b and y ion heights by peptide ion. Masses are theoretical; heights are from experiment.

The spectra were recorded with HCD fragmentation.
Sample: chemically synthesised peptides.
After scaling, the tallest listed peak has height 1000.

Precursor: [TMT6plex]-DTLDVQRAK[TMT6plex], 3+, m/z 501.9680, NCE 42
302.211,20 y3++
345.197,260 b1
366.240,40 y4++
376.276,410 y1
415.774,650 y5++
446.245,210 b2
447.313,330 y2
473.288,50 y6++
529.296,50 b7++
529.830,30 y7++
559.329,180 b3
580.353,190 y8++
603.414,20 y3
674.356,1000 b4
773.424,70 b5
901.483,30 b6

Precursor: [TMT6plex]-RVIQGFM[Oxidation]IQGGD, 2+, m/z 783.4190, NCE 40
134.045,270 y1
191.066,250 y2
248.088,50 y3
376.146,80 y4
386.271,240 b1
465.790,1000 b6++
539.307,490 b7++
595.849,20 b8++
598.424,90 b3
659.879,20 b9++
726.482,100 b4
783.504,200 b5
930.572,290 b6
1077.608,70 b7

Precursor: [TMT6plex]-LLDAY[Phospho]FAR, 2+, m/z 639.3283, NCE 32
175.119,790 y1
246.156,90 y2
343.254,530 b1
393.224,50 y3
456.338,280 b2
571.365,1000 b3
636.254,30 y4
642.402,280 b4
707.291,910 y5
822.318,240 y6
885.432,330 b5
935.402,330 y7
1032.500,230 b6
1103.538,280 b7

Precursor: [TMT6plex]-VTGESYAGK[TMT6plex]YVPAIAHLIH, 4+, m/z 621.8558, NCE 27
156.077,180 y1
235.147,40 y6+++
260.156,10 y4++
269.161,40 y2
295.674,20 y5++
382.245,30 y3
387.735,10 y7++
430.286,10 b2
436.261,530 y8++
485.795,30 y9++
519.304,80 y4
590.341,110 y5
616.350,130 b4
676.385,760 b9++
701.726,30 b16+++
703.382,340 b5
739.421,30 b17+++
757.916,730 b10++
774.462,130 y7
777.116,40 b18+++
807.451,560 b11++
809.985,80 y13++
866.446,140 b6
871.515,1000 y8
891.517,60 y14++
937.483,10 b7
948.038,20 b14++
970.583,20 y9
983.556,20 b15++
1133.647,20 y10

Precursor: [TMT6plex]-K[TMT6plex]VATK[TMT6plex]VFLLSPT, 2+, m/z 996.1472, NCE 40
120.066,10 y1
217.118,320 y2
304.150,60 y3
587.428,410 b1
657.957,770 b6++
686.497,170 b2
731.492,1000 b7++
757.534,140 b3
788.034,470 b8++
844.576,150 b9++
858.581,90 b4
888.092,50 b10++
1215.839,50 b5
1314.908,30 b6
1461.976,40 b7
1575.060,20 b8